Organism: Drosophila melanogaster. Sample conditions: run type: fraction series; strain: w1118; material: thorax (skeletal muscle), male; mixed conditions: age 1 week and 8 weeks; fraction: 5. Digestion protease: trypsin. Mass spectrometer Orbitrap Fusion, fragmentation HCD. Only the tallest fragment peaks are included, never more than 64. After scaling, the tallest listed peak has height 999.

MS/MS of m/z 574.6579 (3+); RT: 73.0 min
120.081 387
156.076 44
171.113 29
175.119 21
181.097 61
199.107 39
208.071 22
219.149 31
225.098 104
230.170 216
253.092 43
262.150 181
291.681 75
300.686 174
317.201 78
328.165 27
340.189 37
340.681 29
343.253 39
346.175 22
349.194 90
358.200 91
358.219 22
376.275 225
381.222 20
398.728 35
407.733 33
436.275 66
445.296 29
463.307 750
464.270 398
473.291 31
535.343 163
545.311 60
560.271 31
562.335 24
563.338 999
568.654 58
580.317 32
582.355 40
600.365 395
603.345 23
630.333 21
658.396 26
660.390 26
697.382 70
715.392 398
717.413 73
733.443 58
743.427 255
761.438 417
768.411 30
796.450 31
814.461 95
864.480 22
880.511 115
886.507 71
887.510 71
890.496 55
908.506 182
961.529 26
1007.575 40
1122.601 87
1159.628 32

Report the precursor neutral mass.
The value is 1720.952 Da, the product of (m/z − 1.00728) and 3.

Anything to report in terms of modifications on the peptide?
Yes. Modification entry: a TMT 6/10/11-plex tag on the N-terminus and a TMT 6/10/11-plex tag on K11.

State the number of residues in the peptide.
A total of 11 residues.

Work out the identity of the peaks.
mz,ion
120.081,F immonium
171.113,internal PT-28
181.097,internal PT-18
199.107,internal PT
225.098,internal HS
230.170,cleaved tag
253.092,internal DH
291.681,y3-18^2
300.686,y3^2
317.201,b1
328.165,internal PTF-18
346.175,internal PTF
349.194,y4-18^2
358.200,y4^2
376.275,y1
398.728,y5-18^2
407.733,y5^2
436.275,a2
445.296,y2-18
463.307,y2
464.270,b2
535.343,a3
560.271,internal PTFVD
563.338,b3
568.654,p-18^3
580.317,y8^2
582.355,y3-18
600.365,y3
630.333,b9^2
660.390,b4
697.382,y4-18
715.392,y4
733.443,a5
743.427,b5-18
761.438,b5
796.450,y5-18
814.461,y5
880.511,a6
890.496,b6-18
908.506,b6
961.529,y6
1007.575,b7
1122.601,b8
1159.628,y8

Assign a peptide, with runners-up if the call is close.
1) (tmt)-SFVPTFVDHSK(tmt) (99%)